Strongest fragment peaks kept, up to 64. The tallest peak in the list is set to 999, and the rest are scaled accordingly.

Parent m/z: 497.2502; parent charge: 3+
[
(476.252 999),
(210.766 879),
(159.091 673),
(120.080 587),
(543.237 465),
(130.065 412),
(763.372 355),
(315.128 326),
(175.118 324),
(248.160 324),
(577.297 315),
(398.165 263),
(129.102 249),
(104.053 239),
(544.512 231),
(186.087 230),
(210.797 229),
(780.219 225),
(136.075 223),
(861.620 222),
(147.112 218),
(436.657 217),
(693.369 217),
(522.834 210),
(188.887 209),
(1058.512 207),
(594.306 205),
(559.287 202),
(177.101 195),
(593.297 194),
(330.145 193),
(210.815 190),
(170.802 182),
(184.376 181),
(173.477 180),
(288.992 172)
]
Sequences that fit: {"ANELDIAWTPMTK": "99%"}
Modified residues: none
Elemental formula: C66H104N16O21S
Monoisotopic mass: 1488.7283 Da
Explained intensity: 44%
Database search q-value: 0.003
Neutral mass: 1488.729 Da
Order not shown by the fragments: A1-N2, L4-D5, I6-A7, P10-M11
Peak annotations:
147.112	y1
248.160	y2
476.252	y4
577.297	y5
763.372	y6
186.087	b2
315.128	b3
543.237	b5
129.102	y1-H2O
559.287	y5-H2O
330.145	int(TPM)
104.053	imm. M
159.091	imm. W

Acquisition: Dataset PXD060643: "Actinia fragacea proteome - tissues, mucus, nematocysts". Source organism: Actinia fragacea. Conditions of this sample: extract: SDT buffer protein extract, trypsin digest. Proteins were subjected to digestion with trypsin. Instrument: Q Exactive HF.